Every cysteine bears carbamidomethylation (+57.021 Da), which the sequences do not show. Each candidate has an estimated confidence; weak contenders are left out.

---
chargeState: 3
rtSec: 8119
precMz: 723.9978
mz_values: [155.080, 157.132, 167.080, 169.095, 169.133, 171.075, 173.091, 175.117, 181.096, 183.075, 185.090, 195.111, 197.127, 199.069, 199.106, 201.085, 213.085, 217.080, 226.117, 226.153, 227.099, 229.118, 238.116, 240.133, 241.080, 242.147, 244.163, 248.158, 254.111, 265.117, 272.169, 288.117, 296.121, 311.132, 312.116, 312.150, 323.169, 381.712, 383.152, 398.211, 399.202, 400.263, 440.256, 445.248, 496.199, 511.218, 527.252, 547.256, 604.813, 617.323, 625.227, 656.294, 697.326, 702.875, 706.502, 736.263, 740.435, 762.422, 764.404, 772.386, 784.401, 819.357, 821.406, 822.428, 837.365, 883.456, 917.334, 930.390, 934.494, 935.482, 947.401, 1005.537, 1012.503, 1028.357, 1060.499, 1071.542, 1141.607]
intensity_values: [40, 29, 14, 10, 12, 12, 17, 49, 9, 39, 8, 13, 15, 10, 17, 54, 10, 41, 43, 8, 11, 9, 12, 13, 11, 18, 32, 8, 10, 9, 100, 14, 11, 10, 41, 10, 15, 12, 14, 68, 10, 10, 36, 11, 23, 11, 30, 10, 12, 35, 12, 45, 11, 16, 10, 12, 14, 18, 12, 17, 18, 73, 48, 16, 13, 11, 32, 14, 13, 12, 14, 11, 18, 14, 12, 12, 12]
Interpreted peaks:
* 157.13 = a2
* 175.12 = y1
* 226.12 = int. GPA
* 240.13 = int. PAA
* 242.15 = b3
* 272.17 = y2
* 398.21 = y4-H3PO4
* 527.25 = y5-H3PO4
* 625.23 = y5
* 656.29 = y6-H3PO4
* 736.26 = y6-H2O
* 784.40 = b9
* 819.36 = y7-H3PO4
* 883.46 = b10
* 917.33 = y7
* 947.40 = y8-H3PO4
* 1012.50 = b11
* 1028.36 = y8-NH3
* 1060.50 = y9-H3PO4
Peptide: ALGPAATMAVELQYEEGS[+79.9663]PR, probability 99%
Calculated mass: 2168.9813 Da
Mass error: -4.5 ppm
Intensity explained: 39%
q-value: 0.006
Observed mass: 2168.972 Da
Residues whose order the peaks leave open: A1-G3, P4-A9, L12-Q13, Y14-E15, E16-S18

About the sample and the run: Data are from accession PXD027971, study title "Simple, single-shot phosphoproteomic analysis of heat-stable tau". The study covers Macaca mulatta and Rattus norvegicus. Conditions of this sample: material: dorsolateral prefrontal cortex; time: 25.3 years of age; age group: aged; extract: heat-stable fraction, TiO2 phosphopeptide enrichment. Enzyme: trypsin. Tandem mass spectra were obtained on Q Exactive.